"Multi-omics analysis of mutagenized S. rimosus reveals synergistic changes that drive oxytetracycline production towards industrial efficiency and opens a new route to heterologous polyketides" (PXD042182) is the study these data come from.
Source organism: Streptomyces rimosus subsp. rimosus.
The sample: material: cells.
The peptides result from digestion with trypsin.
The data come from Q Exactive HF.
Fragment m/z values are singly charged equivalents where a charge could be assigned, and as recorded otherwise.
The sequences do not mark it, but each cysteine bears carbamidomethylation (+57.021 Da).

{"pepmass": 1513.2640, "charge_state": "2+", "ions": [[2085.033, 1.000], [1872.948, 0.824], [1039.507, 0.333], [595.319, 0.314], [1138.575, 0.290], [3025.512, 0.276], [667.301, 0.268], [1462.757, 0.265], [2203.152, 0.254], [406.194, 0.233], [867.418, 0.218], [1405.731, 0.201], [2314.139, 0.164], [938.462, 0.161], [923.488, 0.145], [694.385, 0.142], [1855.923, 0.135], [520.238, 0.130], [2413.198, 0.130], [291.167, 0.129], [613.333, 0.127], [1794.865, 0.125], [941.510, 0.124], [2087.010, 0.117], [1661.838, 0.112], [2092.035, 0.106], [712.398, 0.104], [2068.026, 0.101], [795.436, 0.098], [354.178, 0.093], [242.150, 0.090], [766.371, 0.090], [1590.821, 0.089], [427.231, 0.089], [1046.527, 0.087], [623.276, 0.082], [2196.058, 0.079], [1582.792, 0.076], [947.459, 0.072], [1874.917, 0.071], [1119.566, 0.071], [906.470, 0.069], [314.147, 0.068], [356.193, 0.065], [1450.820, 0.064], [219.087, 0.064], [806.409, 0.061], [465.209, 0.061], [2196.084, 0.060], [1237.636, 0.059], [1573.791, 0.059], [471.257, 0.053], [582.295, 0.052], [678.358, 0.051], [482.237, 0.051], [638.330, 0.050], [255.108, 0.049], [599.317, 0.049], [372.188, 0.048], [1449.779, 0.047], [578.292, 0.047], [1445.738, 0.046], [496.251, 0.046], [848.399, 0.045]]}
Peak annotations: b_2 at 242.150, y_3 at 291.167, int QNA at 314.147, int AQGP at 354.178, b_3 at 356.193, int NASV at 372.188, y_4 at 406.194, b_4 at 427.231, b_5-H2O at 496.251, y_5 at 520.238, b_6-H2O at 595.319, b_6 at 613.333, int PDPNAQ at 623.276, y_6 at 667.301, b_7-H2O at 694.385, b_7 at 712.398, y_7 at 766.371, b_8-H2O at 795.436, y_8 at 867.418, b_9-H2O at 923.488, y_9 at 938.462, b_9 at 941.510, y_10 at 1039.507, y_11 at 1138.575, y_12 at 1237.636, y_14 at 1405.731, y_15-NH3 at 1445.738, y_15 at 1462.757, y_16-NH3 at 1573.791, y_16 at 1590.821, y_17 at 1661.838, y_19-NH3 at 1855.923, y_19 at 1872.948, y_21-NH3 at 2068.026, y_21 at 2085.033, y_22-NH3 at 2196.058, y_23 at 2314.139, y_24 at 2413.198, parent at 3025.512
First choice: IQNASVVTQPDPNAQGPAVVTATVFNN(deam)GSK (near certain)
Mods: deamidation on N27 | Molecular formula: C130H209N37O46 | Explained intensity: 79% | Bonds covered: 21 of 29 | From protein: DUF461 domain-containing protein (SRIMR7_16380, A0ABY3Z0F2) | Taxon: Streptomyces rimosus | Observed mass: 3024.513 Da | Residues the ladder does not order: I1-Q2, S5-V6, T8-Q9, P10-D11, P12-N13, P17-A18, G28-K30